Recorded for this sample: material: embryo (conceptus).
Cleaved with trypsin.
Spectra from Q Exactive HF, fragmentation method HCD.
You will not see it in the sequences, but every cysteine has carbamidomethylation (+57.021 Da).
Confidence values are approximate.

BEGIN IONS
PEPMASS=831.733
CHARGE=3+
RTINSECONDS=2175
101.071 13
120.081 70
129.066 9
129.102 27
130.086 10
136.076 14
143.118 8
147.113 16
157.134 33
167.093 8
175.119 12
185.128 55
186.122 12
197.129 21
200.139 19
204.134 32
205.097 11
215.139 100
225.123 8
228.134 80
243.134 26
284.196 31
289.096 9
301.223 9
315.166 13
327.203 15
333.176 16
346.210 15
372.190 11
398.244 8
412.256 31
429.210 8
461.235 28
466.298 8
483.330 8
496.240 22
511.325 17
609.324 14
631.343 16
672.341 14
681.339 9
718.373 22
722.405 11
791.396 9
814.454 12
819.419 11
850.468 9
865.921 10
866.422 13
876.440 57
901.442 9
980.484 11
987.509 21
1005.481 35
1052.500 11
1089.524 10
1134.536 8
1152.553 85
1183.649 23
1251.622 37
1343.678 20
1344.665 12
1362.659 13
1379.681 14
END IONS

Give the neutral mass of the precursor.
2492.177 Da; that is (m/z − 1.00728) times 3.

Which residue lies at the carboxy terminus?
Lysine (K)

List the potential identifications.
- EIFGSGTACQVCPVHQILYEGK - 99%

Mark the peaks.
* 147.113 = y1
* 204.134 = y2
* 333.176 = y3
* 167.093 = y3²⁺
* 496.240 = y4
* 609.324 = y5
* 722.405 = y6
* 850.468 = y7
* 1183.649 = y10
* 1343.678 = y11
* 672.341 = y11²⁺
* 865.921 = y14²⁺
* 901.442 = y15²⁺
* 980.484 = y17²⁺
* 1052.500 = y19²⁺
* 243.134 = b2
* 129.102 = y1-H2O
* 130.086 = y1-NH3
* 186.122 = y2-H2O
* 315.166 = y3-H2O
* 225.123 = b2-H2O
* 372.190 = b3-H2O
* 429.210 = b4-H2O
* 215.139 = a2
* 101.071 = Q immonium
* 120.081 = F immonium
* 136.076 = Y immonium
* 866.422 = y14²⁺ isotope

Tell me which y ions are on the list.
y1, y2, y3, y4, y5, y6, y7, y10, y11, y14, y15, y17 and y19.

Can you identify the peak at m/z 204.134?
At m/z 204.134 the ion is y2, which denotes the last 2 residues (GK), charge 1+.